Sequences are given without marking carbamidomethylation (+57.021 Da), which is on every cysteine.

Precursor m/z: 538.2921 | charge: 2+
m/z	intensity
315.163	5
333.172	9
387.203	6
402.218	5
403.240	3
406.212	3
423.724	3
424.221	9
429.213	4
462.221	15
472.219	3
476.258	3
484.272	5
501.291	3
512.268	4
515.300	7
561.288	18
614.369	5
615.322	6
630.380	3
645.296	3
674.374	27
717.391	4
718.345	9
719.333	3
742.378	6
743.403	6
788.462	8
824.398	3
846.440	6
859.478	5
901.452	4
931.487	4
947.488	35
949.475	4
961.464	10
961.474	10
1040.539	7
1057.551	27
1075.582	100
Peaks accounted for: y3 +EGK (333.172); y4 +E (462.221); y5 +V (561.288); y6 +I (674.374); y8 +CI (947.488); b3 +KCI (402.218); b4 +I (515.300); b5 +V (614.369); b6 +E (743.403); y3-18 (315.163); prec (1075.582); internal CII (387.203)
First choice: KCIIVEEGK (0.99)
Mods: only the fixed ones
Theoretical neutral mass: 1074.5743 Da
Precursor error: -4.4 ppm
Explained intensity: 60%
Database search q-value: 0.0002
Taxon: Homo sapiens
Neutral mass: 1074.570 Da
Order taken from the database: C2-I3, E7-K9

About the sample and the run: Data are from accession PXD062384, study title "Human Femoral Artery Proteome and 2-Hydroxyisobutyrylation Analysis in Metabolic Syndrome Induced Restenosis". Material from Homo sapiens was analysed. Protein digestion was performed with trypsin. The instrument in this experiment was timsTOF Pro. Note that fragments of known charge are reported as if singly charged.